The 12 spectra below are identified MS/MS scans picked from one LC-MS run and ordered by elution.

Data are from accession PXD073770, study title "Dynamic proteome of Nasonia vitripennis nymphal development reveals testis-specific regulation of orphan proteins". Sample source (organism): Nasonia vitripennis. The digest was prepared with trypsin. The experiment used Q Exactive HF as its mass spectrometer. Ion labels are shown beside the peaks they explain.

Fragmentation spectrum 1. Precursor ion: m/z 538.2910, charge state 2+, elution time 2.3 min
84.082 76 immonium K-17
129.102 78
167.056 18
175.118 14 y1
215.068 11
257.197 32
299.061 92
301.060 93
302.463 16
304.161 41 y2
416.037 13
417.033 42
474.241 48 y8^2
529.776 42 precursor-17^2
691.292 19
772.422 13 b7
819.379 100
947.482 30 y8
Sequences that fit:
#1 KEEKVASER (fairly confident)
Backbone bonds with an ion: 3 of 8

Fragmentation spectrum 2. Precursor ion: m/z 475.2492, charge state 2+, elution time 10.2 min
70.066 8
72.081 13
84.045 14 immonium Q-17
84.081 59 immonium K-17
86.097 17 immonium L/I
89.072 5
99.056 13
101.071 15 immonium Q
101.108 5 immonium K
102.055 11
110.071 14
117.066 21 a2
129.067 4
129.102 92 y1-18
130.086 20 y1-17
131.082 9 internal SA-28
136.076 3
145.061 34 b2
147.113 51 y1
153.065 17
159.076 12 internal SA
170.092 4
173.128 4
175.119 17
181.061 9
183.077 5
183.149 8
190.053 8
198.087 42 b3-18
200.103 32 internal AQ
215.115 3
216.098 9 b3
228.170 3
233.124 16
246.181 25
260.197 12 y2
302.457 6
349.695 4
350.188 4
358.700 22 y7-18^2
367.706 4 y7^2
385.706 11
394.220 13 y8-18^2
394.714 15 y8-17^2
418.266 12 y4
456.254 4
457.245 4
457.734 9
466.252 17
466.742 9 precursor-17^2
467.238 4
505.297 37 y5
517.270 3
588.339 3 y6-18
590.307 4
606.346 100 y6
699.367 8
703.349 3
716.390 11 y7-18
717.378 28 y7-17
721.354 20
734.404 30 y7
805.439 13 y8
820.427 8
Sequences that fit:
#1 GSAQTSGTLK (confident)
Backbone bonds with an ion: 7 of 9

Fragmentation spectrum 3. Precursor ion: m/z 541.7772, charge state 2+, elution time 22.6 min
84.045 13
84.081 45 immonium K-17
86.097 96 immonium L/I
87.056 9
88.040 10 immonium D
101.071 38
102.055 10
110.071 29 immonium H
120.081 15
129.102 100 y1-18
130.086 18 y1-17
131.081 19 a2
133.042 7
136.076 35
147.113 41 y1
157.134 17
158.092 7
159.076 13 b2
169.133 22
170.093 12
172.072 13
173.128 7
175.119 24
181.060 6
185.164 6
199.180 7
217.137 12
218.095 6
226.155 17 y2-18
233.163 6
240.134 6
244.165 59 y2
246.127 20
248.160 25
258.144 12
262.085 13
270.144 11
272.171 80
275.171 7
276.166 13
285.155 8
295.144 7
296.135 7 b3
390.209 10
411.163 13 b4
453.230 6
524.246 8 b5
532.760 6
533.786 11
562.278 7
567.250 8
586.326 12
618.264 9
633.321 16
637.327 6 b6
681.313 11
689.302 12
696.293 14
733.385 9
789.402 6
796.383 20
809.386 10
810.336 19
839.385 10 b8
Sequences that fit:
#1 SAHDILSDPK (confident)
Backbone bonds with an ion: 7 of 9

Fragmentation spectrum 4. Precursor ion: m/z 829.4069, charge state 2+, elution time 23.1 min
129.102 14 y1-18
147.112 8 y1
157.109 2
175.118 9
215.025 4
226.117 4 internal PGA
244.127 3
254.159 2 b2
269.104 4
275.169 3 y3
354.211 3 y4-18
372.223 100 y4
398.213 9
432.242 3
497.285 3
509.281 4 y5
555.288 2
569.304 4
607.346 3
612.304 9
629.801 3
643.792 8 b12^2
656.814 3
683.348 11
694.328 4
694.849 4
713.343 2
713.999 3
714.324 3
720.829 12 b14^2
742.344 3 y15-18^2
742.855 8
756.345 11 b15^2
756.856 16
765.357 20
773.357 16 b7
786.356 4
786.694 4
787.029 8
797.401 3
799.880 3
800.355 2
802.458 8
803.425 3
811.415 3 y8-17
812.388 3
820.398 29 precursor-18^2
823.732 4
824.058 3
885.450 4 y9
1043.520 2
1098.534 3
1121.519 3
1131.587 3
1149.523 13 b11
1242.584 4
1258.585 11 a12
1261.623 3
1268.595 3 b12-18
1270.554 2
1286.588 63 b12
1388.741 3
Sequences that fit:
#1 RPYPGSDGATFHPGAK (fairly confident)
Backbone bonds with an ion: 7 of 15

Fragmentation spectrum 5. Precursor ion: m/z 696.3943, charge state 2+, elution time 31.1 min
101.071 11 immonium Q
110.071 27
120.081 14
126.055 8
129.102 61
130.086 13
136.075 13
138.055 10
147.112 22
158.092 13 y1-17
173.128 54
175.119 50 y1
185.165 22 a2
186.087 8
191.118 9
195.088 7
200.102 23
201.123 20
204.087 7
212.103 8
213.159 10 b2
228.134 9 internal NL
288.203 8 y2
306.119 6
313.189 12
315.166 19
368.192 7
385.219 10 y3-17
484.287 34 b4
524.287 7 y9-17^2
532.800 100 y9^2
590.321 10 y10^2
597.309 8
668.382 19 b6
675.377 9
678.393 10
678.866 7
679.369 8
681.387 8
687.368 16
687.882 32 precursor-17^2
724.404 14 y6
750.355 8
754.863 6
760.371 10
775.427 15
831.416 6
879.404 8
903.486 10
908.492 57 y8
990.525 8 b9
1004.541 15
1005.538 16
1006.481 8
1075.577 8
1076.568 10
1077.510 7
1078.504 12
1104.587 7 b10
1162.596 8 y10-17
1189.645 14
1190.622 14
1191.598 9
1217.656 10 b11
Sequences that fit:
#1 VLDRPSPPQNLR (confident)
Backbone bonds with an ion: 7 of 11

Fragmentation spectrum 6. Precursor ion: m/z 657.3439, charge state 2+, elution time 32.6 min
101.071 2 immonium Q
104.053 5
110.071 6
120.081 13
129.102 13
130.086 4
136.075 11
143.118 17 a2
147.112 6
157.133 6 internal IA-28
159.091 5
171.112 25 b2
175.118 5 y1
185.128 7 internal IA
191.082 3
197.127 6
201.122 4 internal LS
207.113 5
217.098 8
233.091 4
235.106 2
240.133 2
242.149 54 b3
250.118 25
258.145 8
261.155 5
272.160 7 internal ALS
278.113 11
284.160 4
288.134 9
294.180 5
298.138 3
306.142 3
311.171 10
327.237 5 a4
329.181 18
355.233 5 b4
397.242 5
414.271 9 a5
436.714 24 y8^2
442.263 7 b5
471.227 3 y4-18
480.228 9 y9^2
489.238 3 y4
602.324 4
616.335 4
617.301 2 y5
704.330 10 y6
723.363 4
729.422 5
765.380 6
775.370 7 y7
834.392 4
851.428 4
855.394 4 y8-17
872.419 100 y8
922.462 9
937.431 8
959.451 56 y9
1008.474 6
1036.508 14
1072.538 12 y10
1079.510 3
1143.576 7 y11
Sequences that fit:
#1 GIALSPASQQGER (confident)
Backbone bonds with an ion: 9 of 12
Likely interfering peptide: NYNAQNSEVFK (2+, m/z 657.31): y1 (147.112), b2 (278.113), y2 (294.180), y6 (723.363), y7 (851.428), y8 (922.462), y9 (1036.508)

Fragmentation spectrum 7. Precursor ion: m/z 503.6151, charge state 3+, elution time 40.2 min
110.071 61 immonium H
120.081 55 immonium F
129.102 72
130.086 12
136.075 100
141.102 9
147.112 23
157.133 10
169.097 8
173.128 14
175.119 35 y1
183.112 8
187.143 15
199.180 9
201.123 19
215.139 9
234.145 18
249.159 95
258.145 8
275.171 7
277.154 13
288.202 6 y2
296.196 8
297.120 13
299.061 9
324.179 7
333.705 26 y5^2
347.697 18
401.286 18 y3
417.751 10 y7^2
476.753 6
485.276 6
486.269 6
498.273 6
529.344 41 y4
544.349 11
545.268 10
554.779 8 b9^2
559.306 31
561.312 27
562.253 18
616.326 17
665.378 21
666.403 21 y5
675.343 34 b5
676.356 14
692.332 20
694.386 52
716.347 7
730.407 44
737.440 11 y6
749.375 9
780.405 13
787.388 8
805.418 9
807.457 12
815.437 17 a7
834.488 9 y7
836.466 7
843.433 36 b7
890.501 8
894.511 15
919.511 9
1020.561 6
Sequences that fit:
#1 FREELPAHQLLR (confident)
Backbone bonds with an ion: 7 of 11

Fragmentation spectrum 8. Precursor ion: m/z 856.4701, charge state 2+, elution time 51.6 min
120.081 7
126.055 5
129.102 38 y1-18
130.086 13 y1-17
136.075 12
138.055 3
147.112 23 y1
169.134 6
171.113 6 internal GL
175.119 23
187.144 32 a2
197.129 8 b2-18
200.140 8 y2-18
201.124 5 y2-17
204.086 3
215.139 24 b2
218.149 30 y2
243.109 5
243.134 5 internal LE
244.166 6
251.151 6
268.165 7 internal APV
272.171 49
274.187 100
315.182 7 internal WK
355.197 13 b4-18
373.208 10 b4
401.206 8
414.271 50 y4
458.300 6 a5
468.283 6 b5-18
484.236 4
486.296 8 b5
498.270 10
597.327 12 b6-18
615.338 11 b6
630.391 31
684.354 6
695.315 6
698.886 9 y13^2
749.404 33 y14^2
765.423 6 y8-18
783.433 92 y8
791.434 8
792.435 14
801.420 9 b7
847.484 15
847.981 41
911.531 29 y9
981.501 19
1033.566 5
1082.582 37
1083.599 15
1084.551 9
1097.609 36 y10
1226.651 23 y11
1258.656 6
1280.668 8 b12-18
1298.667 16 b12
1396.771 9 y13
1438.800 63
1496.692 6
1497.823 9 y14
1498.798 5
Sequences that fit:
#1 TLTGLEWKPNSAPVAK (confident)
Backbone bonds with an ion: 10 of 15

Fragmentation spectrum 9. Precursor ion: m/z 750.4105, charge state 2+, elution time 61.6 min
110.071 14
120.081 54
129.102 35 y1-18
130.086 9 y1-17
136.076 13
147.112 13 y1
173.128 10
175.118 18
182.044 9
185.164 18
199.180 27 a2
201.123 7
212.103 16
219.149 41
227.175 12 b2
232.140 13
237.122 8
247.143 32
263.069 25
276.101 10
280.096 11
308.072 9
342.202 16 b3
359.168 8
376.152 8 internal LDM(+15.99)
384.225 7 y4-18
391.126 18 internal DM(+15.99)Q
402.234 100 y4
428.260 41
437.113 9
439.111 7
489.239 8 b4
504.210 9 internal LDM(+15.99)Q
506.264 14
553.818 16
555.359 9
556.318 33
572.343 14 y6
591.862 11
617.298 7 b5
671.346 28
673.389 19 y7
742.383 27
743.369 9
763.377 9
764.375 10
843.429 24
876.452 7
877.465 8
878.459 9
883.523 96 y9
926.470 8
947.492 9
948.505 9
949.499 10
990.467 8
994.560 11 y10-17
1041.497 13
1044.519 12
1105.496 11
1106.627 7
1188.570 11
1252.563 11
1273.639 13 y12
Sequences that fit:
#1 LLDM(+15.99)QPITGLPGTK (confident)
Backbone bonds with an ion: 8 of 13

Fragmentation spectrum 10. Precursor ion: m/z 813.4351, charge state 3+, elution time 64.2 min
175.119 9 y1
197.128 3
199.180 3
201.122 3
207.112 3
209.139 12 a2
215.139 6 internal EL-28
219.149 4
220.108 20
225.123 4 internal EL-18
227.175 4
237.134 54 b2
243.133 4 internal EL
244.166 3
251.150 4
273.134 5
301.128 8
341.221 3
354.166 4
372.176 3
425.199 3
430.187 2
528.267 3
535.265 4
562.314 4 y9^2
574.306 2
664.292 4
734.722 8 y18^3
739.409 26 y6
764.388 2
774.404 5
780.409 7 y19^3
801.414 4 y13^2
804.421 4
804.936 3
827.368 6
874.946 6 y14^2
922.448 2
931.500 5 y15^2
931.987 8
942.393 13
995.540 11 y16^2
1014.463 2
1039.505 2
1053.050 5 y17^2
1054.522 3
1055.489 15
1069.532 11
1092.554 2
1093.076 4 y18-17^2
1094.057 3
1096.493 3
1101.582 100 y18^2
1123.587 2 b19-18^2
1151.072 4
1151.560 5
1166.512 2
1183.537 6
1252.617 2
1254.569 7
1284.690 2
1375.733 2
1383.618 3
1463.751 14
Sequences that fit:
#1 VHPDKLFYSVELRDPLQPER (fairly confident)
Backbone bonds with an ion: 10 of 19

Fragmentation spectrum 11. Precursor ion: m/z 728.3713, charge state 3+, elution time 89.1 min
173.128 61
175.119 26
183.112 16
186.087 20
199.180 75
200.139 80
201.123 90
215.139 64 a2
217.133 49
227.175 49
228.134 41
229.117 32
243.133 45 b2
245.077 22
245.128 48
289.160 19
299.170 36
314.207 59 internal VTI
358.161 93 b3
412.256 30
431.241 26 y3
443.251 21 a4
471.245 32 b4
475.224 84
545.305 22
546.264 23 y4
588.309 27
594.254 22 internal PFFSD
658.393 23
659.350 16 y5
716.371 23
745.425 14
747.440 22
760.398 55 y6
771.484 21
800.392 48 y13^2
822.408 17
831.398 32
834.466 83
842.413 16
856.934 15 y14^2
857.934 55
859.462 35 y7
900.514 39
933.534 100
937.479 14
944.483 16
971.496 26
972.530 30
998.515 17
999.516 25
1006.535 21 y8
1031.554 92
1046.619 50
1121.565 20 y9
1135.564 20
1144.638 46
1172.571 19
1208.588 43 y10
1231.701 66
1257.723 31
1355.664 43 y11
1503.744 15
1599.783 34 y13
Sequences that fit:
#1 IEDILPFFSDFVTIDHFK (confident)
Backbone bonds with an ion: 13 of 17

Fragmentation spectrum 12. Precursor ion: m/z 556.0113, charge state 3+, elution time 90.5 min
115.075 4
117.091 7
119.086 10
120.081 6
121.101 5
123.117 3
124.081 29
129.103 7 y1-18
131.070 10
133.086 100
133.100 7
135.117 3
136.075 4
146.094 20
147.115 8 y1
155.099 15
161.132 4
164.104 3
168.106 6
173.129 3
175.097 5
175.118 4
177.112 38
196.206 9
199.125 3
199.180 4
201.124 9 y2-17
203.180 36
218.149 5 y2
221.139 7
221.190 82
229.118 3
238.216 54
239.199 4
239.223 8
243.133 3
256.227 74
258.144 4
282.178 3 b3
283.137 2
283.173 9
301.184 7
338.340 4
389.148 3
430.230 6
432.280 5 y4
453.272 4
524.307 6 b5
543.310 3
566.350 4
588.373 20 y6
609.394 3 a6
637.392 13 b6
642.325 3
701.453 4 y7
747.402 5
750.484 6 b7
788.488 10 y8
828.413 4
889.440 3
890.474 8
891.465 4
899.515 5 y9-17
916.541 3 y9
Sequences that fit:
#1 APLLELIQSLGVTIAK (fairly confident)
Backbone bonds with an ion: 10 of 15